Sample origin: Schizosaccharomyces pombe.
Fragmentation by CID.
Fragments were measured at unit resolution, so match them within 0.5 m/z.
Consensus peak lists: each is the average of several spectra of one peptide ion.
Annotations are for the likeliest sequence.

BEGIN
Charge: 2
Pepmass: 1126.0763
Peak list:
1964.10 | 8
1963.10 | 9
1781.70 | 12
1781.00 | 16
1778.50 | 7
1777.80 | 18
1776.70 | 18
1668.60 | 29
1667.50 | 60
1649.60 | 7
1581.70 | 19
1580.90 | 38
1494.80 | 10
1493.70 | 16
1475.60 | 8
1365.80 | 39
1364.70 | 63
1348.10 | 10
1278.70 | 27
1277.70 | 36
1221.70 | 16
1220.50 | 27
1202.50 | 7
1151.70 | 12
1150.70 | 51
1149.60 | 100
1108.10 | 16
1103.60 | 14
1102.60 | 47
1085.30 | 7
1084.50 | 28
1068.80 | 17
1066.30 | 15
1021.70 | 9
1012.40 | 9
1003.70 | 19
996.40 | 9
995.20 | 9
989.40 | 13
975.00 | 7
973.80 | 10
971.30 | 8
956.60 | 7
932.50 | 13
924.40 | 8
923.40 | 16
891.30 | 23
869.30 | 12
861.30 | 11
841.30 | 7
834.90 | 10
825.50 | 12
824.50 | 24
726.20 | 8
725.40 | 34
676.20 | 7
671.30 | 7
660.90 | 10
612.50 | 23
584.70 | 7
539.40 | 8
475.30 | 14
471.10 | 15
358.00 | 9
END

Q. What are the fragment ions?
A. 475.30: y5 | 612.50: y6 | 725.40: y7 | 824.50: y8 | 923.40: y9 | 1149.60: y11 | 1220.50: y12 | 1277.70: y13 | 1364.70: y14 | 1493.70: y15 | 1580.90: y16 | 1667.50: y17 | 834.90: y17^2 | 1781.00: y18 | 891.30: y18^2 | 1012.40: y20^2 | 1068.80: y21^2 | 358.00: b3 | 471.10: b4 | 671.30: b6 | 1102.60: b11 | 1776.70: b17 | 1963.10: b19 | 1202.50: y12-18 | 1475.60: y15-18 | 1649.60: y17-18 | 869.30: b8-18 | 956.60: b9-18 | 1084.50: b11-18 | 825.50: y8 iso1 | 924.40: y9 iso1 | 1085.30: b11-18 iso1 | 1103.60: b11 iso1 | 1150.70: y11 iso1 | 1221.70: y12 iso1 | 1278.70: y13 iso1 | 1365.80: y14 iso1 | 1494.80: y15 iso1 | 1668.60: y17 iso1 | 1777.80: b17 iso1 | 1964.10: b19 iso1

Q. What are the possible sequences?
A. DIEIISSESGAPEVVLHGEAAK 99%

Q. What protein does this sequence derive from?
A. Fatty acid synthase subunit alpha (fas2, Q10289), residues 1792 to 1813.

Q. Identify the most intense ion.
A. Ion y11 is the peak at m/z 1149.60: the last 11 residues (PEVVLHGEAAK), charge 1+.

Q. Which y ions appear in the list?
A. y5, y6, y7, y8, y9, y11, y12, y13, y14, y15, y16, y17, y18, y20 and y21.